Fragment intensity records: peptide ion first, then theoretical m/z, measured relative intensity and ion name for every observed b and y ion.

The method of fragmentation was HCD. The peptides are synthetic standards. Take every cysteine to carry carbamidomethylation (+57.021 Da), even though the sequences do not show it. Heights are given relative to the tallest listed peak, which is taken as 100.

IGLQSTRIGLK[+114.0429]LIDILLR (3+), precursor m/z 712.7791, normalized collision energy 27
(171.113, 12) <b2>
(175.119, 8) <y1>
(284.197, 15) <b3>
(412.255, 11) <b4>
(514.371, 17) <y4>
(549.356, 8) <y8++>
(600.335, 19) <b6>
(605.898, 7) <y9++>
(629.398, 35) <y5>
(634.408, 9) <y10++>
(641.385, 24) <b11++>
(690.951, 5) <y11++>
(697.928, 34) <b12++>
(742.482, 44) <y6>
(754.470, 24) <b13++>
(756.436, 7) <b7>
(769.001, 8) <y12++>
(811.983, 22) <b14++>
(819.525, 27) <y13++>
(855.566, 27) <y7>
(863.041, 100) <y14++>
(869.520, 10) <b8>
(926.542, 9) <b9>
(927.070, 85) <y15++>
(983.612, 17) <y16++>
(1012.123, 53) <y17++>
(1039.626, 15) <b10>
(1097.704, 9) <y8>

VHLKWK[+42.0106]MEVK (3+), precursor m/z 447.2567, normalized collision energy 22
(147.113, 10) <y1>
(237.135, 30) <b2>
(246.181, 25) <y2>
(350.219, 4) <b3>
(417.753, 5) <b6++>
(483.273, 2) <b7++>
(495.776, 9) <y7++>
(506.264, 3) <y4>
(547.794, 37) <b8++>
(552.318, 100) <y8++>
(597.329, 8) <b9++>
(620.847, 26) <y9++>
(676.370, 2) <y5>
(862.449, 9) <y6>

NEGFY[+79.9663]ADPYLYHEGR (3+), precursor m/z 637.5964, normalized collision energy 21
(175.119, 1) <y1>
(232.140, 1) <y2>
(244.093, 26) <b2>
(301.114, 5) <b3>
(361.183, 2) <y3>
(387.698, 1) <y6++>
(448.183, 4) <b4>
(498.242, 5) <y4>
(517.756, 42) <y8++>
(575.270, 6) <y9++>
(610.788, 12) <y10++>
(661.305, 8) <y5>
(691.212, 1) <b5>
(732.303, 27) <y11++>
(774.389, 3) <y6>
(805.837, 17) <y12++>
(834.348, 100) <y13++>
(877.276, 12) <b7>
(1034.505, 6) <y8>
(1137.392, 2) <b9>

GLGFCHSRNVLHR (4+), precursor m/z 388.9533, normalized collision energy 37
(171.113, 15) <b2>
(175.119, 100) <y1>
(312.178, 27) <y2>
(340.193, 10) <y8+++>
(393.537, 4) <y9+++>
(397.741, 9) <y6++>
(425.262, 27) <y3>
(441.257, 48) <y7++>
(509.786, 55) <y8++>
(524.330, 10) <y4>
(589.802, 80) <y9++>
(638.373, 21) <y5>

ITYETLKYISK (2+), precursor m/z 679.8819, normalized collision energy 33
(147.113, 82) <y1>
(215.139, 95) <b2>
(234.145, 100) <y2>
(347.229, 23) <y3>
(491.284, 12) <y8++>
(507.245, 15) <b4>
(510.292, 65) <y4>
(572.816, 65) <y9++>
(608.293, 11) <b5>
(623.340, 70) <y10++>
(638.387, 67) <y5>
(721.377, 9) <b6>
(751.471, 41) <y6>
(852.519, 94) <y7>
(981.562, 94) <y8>
(1012.535, 36) <b8>
(1144.625, 94) <y9>
(1245.672, 27) <y10>

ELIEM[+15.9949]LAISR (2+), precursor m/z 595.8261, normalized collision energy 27
(175.119, 8) <y1>
(243.134, 86) <b2>
(262.151, 57) <y2>
(353.699, 6) <y6++>
(356.218, 10) <b3>
(375.235, 42) <y3>
(418.221, 16) <y7++>
(446.272, 59) <y4>
(474.763, 46) <y8++>
(485.261, 4) <b4>
(531.305, 5) <y9++>
(559.356, 48) <y5>
(632.296, 4) <b5>
(706.392, 54) <y6>
(745.380, 2) <b6>
(816.417, 4) <b7>
(835.434, 100) <y7>
(929.501, 2) <b8>
(948.518, 46) <y8>

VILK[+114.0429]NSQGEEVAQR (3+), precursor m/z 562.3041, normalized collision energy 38
(175.119, 30) <y1>
(213.160, 45) <b2>
(303.178, 11) <y2>
(374.215, 48) <y3>
(473.283, 43) <y4>
(602.326, 52) <y5>
(731.368, 16) <y6>
(788.390, 100) <y7>
(916.448, 23) <y8>
(1003.480, 48) <y9>
(1117.523, 87) <y10>

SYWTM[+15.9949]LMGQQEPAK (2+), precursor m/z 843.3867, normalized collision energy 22
(147.113, 10) <y1>
(218.150, 2) <y2>
(251.103, 8) <b2>
(315.203, 75) <y3>
(437.182, 24) <b3>
(444.245, 25) <y4>
(538.230, 17) <b4>
(572.304, 22) <y5>
(625.299, 16) <y11++>
(685.265, 10) <b5>
(700.362, 12) <y6>
(718.339, 100) <y12++>
(757.384, 98) <y7>
(798.349, 30) <b6>
(888.424, 66) <y8>
(929.390, 32) <b7>
(986.411, 3) <b8>
(1001.508, 40) <y9>
(1114.470, 8) <b9>
(1148.544, 31) <y10>
(1242.528, 12) <b10>
(1249.592, 44) <y11>
(1371.571, 27) <b11>
(1435.671, 3) <y12>
(1539.661, 2) <b13>

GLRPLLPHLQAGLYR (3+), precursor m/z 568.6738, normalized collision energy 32
(171.113, 1) <b2>
(175.119, 12) <y1>
(325.721, 6) <b6++>
(327.214, 7) <b3>
(338.182, 3) <y2>
(374.247, 27) <b7++>
(442.777, 67) <b8++>
(451.266, 4) <y3>
(479.267, 8) <y8++>
(499.319, 17) <b9++>
(508.288, 16) <y4>
(527.793, 19) <y9++>
(537.351, 15) <b5>
(563.348, 23) <b10++>
(579.325, 46) <y5>
(584.335, 2) <y10++>
(598.867, 7) <b11++>
(627.378, 9) <b12++>
(650.435, 100) <b6>
(683.919, 4) <b13++>
(707.383, 76) <y6>
(747.488, 8) <b7>
(820.468, 65) <y7>
(884.547, 18) <b8>
(957.526, 14) <y8>
(997.631, 1) <b9>
(1054.579, 9) <y9>

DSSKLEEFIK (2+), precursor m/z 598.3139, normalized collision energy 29
(147.113, 83) <y1>
(203.066, 14) <b2>
(260.197, 29) <y2>
(290.098, 1) <b3>
(395.185, 4) <b7++>
(407.265, 22) <y3>
(418.193, 9) <b4>
(453.768, 31) <y7++>
(468.719, 2) <b8++>
(497.284, 52) <y8++>
(531.277, 16) <b5>
(536.308, 22) <y4>
(540.800, 86) <y9++>
(660.320, 14) <b6>
(665.350, 45) <y5>
(778.435, 100) <y6>
(789.362, 31) <b7>
(906.529, 25) <y7>
(936.431, 45) <b8>
(993.562, 22) <y8>
(1049.515, 21) <b9>

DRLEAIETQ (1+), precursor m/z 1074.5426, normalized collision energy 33
(147.076, 10) <y1>
(248.124, 20) <y2>
(272.135, 23) <b2>
(377.167, 4) <y3>
(385.219, 7) <b3>
(490.251, 4) <y4>
(514.262, 42) <b4>
(561.288, 2) <y5>
(585.299, 14) <b5>
(698.383, 11) <b6>
(827.426, 51) <b7>
(928.473, 17) <b8>
(959.516, 100) <y8>

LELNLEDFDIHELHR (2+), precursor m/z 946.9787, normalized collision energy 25
(175.119, 33) <y1>
(243.134, 29) <b2>
(312.178, 13) <y2>
(356.218, 8) <b3>
(425.262, 27) <y3>
(470.261, 33) <b4>
(554.305, 32) <y4>
(583.345, 31) <b5>
(691.363, 36) <y5>
(712.352, 15) <y11++>
(769.373, 39) <y12++>
(804.448, 36) <y6>
(825.915, 100) <y13++>
(827.415, 11) <b7>
(890.437, 36) <y14++>
(919.474, 40) <y7>
(1066.543, 49) <y8>
(1089.510, 15) <b9>
(1181.570, 44) <y9>
(1310.612, 88) <y10>
(1339.653, 11) <b11>
(1423.696, 28) <y11>
(1468.695, 15) <b12>
(1537.739, 24) <y12>
(1581.780, 13) <b13>
(1718.838, 11) <b14>